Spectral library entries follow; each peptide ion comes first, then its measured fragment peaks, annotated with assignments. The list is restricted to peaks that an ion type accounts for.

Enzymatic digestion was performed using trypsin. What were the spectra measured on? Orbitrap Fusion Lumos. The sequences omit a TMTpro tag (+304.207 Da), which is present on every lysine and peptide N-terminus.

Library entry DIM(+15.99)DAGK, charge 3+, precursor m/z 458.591
795.386,"9" = b_4
731.390,"9" = b_4-CH4SO
662.345,"57" = b_3-H2O
579.376,"9" = y_3
533.325,"100" = b_2
508.341,"58" = y_2
505.328,"9" = a_2
451.319,"90" = y_1
420.241,"53" = b_1
305.215,"9" = whole tag
Match confidence: 0.99